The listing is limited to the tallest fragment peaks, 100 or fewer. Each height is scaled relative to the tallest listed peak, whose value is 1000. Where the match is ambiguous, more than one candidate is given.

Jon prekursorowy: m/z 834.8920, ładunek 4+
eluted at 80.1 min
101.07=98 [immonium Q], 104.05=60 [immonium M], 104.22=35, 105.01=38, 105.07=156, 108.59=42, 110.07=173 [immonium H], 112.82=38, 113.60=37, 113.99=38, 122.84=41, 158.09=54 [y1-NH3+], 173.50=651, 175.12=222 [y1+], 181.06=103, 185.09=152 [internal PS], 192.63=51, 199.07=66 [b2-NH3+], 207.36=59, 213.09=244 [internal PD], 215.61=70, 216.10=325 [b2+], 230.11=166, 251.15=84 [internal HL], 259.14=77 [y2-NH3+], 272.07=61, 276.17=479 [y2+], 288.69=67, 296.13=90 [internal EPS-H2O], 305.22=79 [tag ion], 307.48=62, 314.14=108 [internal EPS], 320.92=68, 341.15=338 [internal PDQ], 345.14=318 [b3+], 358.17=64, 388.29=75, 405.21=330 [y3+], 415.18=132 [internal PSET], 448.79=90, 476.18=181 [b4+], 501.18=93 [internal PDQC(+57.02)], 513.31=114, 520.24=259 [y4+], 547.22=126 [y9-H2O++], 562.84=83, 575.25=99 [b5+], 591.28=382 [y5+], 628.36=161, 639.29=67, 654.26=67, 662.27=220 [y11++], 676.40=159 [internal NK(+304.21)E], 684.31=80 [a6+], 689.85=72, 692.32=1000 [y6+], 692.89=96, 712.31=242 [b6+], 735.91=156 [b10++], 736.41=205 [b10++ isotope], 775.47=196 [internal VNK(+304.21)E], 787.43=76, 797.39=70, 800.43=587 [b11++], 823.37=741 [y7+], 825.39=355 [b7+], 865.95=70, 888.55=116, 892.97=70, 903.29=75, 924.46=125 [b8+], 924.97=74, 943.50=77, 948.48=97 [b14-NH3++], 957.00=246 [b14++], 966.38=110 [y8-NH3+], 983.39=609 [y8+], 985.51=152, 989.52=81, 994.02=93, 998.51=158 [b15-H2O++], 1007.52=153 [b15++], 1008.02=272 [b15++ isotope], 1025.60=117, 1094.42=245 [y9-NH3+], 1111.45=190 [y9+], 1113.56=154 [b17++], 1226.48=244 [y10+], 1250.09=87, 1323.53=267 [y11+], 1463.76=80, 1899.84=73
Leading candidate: SQEMVHLVNK(+304.21)EPSETPDQC(+57.02)MTADETR, almost certain
Molecular formula: C130[13C]7H223N37[15N]2O51S3
Calculated monoisotopic mass: 3335.5393 Da
Error: -0.1 ppm
Matched intensity: 74%
Backbone bonds with an ion: 21 of 25
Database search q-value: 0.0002
Observed mass: 3335.539 Da

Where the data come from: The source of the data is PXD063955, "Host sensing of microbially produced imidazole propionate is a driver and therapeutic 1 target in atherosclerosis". organism=Mus musculus. Proteolysis: trypsin. Spectra were acquired by HCD fragmentation; the instrument was Orbitrap Fusion.